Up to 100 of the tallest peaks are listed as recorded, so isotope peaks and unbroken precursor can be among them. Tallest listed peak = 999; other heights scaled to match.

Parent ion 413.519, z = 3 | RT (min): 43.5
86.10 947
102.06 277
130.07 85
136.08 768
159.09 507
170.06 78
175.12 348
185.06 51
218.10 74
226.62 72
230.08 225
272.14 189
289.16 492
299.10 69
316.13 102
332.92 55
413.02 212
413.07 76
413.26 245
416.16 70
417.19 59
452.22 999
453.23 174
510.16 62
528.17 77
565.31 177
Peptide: DNWEELYNR - secure, 99%
PTMs: none | Molecular formula: C54H75N15O19 | Theoretical neutral mass: 1237.5364 Da | Intensity explained: 85% | Cleavages seen: 6 of 8 | Measured neutral mass: 1237.535 Da | Stretches of unproven order: D1-N2
Annotation:
- y1, 175.12
- y2, 289.16
- y3, 452.22
- y3²⁺, 226.62
- y4, 565.31
- b2, 230.08
- b3, 416.16
- y2-NH3, 272.14
- y3-NH3²⁺, 218.10
- b4-NH3, 528.17
- internal WE, 316.13
- immonium L/I, 86.10
- immonium E, 102.06
- immonium Y, 136.08
- immonium W, 159.09
- y3 13C, 453.23

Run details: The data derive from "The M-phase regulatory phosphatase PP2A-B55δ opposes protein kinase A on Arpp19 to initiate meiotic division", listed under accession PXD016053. Organism: Xenopus laevis. Enzyme: trypsin. Acquisition instrument: Q Exactive Plus.